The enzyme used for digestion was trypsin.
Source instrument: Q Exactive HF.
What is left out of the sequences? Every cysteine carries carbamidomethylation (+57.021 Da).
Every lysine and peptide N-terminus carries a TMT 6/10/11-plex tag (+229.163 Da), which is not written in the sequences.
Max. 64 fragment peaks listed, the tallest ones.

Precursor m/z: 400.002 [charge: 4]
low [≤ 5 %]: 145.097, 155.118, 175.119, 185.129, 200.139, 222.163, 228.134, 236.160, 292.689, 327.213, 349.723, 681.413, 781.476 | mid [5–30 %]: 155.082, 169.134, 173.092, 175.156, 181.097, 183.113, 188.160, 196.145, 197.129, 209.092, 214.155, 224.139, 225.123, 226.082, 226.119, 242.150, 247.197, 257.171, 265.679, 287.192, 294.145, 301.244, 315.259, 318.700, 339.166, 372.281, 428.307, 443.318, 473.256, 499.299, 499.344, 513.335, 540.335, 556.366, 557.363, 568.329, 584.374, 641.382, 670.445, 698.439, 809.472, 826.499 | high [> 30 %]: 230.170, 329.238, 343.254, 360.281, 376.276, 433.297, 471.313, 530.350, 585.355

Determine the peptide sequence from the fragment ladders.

For the precursor at m/z 400.002 in charge state 4+, the neutral mass is 1595.979 Da.

y series read C-terminus first; origin at water plus a proton (19.018):
y1 376.276: +357.258 = K(+229.16)
y2 433.297: +57.021 = G
y3 530.350: +97.053 = P
Spacing between the final y ion and MH+: 1066.64 = a gap that this step does not resolve

b series, N-terminal end first, starting from the mass of a proton (1.007):
b1 343.254: +342.247 = L/I with the terminal +229.16
b2 471.313: +128.059 = Q
b3 585.355: +114.042 = N
b4 698.439: +113.084 = L/I
b5 826.499: +128.060 = Q

Between the cleavages of b 826.499 and y 530.350, by the precursor mass: 241.14 = tentatively L/I + Q, order unknown

What the steps support is LQNLQ(241.14 Da)PGK; they leave the rest open. Any L could be I.

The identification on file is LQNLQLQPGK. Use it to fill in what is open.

LQ accounts for the 241.14 gap (calc. 241.143).
Total: 1595.976 Da calculated, 1595.979 Da from the precursor.

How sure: 0.99
Peak annotations:
155.082 → PG internal
200.139 → NL-CO internal
214.155 → LQ-CO internal
226.119 → QP internal
228.134 → NL internal
230.170 → cleaved tag
242.150 → LQ internal
265.679 → y3²⁺
315.259 → a1
343.254 → b1
376.276 → y1
433.297 → y2
443.318 → a2
471.313 → b2
530.350 → y3
557.363 → a3
568.329 → b3-NH3
585.355 → b3
641.382 → y4-NH3
670.445 → a4
681.413 → b4-NH3
698.439 → b4
809.472 → b5-NH3
826.499 → b5